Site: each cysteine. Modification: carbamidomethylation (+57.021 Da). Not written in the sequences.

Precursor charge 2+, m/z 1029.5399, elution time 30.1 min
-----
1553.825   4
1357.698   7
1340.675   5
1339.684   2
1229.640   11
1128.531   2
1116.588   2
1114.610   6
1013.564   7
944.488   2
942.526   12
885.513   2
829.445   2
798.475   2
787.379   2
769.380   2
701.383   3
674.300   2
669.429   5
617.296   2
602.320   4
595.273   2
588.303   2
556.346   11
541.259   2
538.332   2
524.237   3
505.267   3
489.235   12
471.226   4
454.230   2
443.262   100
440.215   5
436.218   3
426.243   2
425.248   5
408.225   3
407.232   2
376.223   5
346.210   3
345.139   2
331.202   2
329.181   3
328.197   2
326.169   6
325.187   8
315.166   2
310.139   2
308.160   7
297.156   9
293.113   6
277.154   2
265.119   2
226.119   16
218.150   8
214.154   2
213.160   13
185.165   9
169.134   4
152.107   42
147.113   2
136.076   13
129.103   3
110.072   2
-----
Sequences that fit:
1. VLYEK[Crotonyl]QDTAGSELLPQAK, probability 0.99
Modified residues: crotonylation on K5 | Theoretical neutral mass: 2057.0681 Da | Precursor error: -1.4 ppm | Intensity explained: 80% | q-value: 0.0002 | From protein: Uncharacterized protein YbiB (ybiB, P30177) | Protein's organism: Escherichia coli | Precursor neutral mass: 2057.065 Da | Order not shown by the fragments: V1-L2
Peak identities: 129.103 = y1-H2O, 136.076 = Y immonium, 147.113 = y1, 185.165 = a2, 213.160 = b2, 218.150 = y2, 226.119 = internal-PQ, 265.119 = internal-YE-CO, 277.154 = internal-LY, 293.113 = internal-YE, 297.156 = internal-PQA, 308.160 = internal-EK[Crotonyl]-H2O, 325.187 = internal-K[Crotonyl]Q, 326.169 = internal-EK[Crotonyl], 328.197 = y3-H2O, 329.181 = y3-NH3, 345.139 = internal-QDT, 346.210 = y3, 376.223 = b3, 425.248 = y4-H2O, 436.218 = internal-EK[Crotonyl]Q-H2O, 440.215 = internal-K[Crotonyl]QD, 443.262 = y4, 454.230 = internal-EK[Crotonyl]Q, 471.226 = internal-YEK[Crotonyl]-H2O, 489.235 = internal-YEK[Crotonyl], 505.267 = b4, 541.259 = internal-K[Crotonyl]QDT, 556.346 = y5, 602.320 = internal-LYEK[Crotonyl], 617.296 = internal-YEK[Crotonyl]Q, 669.429 = y6, 701.383 = b5, 798.475 = y7, 829.445 = b6, 885.513 = y8, 942.526 = y9, 1013.564 = y10, 1114.610 = y11, 1229.640 = y12, 1339.684 = y13-H2O, 1340.675 = y13-NH3, 1357.698 = y13, 1553.825 = y14

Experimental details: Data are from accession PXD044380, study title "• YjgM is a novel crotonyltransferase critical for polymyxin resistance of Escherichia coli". The origin of the sample is Escherichia coli. Whole-cell protein digested with trypsin; crotonyl-lysine peptides enriched with anti-crotonyl resin; nanoLC on a 15 cm C18 column with a 40 min gradient; NSI Q Exactive Plus MS/MS. Sample conditions: material: whole-cell protein; genotype: wild type; extract: crotonyl-lysine peptide enrichment. Proteins were proteolysed with trypsin. Precursor fragmentation: HCD.